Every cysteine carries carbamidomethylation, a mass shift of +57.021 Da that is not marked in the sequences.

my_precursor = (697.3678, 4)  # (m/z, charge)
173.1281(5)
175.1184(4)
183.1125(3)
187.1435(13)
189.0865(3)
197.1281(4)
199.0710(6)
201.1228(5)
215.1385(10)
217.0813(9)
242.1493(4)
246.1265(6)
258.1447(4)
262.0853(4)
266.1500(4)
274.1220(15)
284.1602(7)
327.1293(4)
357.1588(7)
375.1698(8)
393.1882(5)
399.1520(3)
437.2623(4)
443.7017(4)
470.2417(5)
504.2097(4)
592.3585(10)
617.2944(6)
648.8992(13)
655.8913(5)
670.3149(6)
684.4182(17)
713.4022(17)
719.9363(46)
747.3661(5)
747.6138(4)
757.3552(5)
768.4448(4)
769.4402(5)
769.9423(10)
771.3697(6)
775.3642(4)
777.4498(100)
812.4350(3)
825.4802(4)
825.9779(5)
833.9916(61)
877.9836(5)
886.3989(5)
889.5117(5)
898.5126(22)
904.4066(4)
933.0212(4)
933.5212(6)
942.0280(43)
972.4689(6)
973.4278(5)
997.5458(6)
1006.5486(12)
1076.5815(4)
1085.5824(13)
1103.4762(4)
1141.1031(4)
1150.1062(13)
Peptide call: ICTIEGTESEIDAALAMIRQRLPAK [0.99]
PTMs: only the fixed ones
Chemical formula: C118H204N34O39S2
Precursor mass error: -1.6 ppm
Intensity explained: 81%
Bonds covered: 13 of 24
Neutral mass: 2785.442 Da
Marked peaks: 187.1435: int. TI-28; 189.0865: int. ES-28; 197.1281: int. TI-18; 199.0710: int. ES-18; 201.1228: y2-17; 215.1385: int. TI; 217.0813: int. ES; 246.1265: a2; 262.0853: int. CT; 274.1220: b2; 357.1588: b3-18; 375.1698: b3; 470.2417: b4-18; 504.2097: int. CTIE; 592.3585: y10^2; 617.2944: b5; 648.8992: y11^2; 684.4182: y12^2; 719.9363: y13^2; 747.3661: a7; 757.3552: b7-18; 768.4448: y14-18^2; 775.3642: b7; 777.4498: y14^2; 825.4802: y15-17^2; 825.9779: y15-17^2 isotope; 833.9916: y15^2; 886.3989: b8-18; 889.5117: y16-18^2; 898.5126: y16^2; 904.4066: b8; 933.0212: y17-18^2; 933.5212: y17-17^2; 942.0280: y17^2; 973.4278: b9-18; 997.5458: y18-18^2; 1006.5486: y18^2; 1076.5815: y20-18^2; 1085.5824: y20^2; 1141.1031: y21-18^2; 1150.1062: y21^2

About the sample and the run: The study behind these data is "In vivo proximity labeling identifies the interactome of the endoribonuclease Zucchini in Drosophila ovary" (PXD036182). Organism: Drosophila melanogaster. Sample conditions: material: ovary; genotype: transgenic Zucchini-TurboID; treatment: bait: Zucchini-TurboID; extract: streptavidin-enriched biotinylated peptides. Digestion of the proteins employed trypsin. Measured on Orbitrap Eclipse (HCD).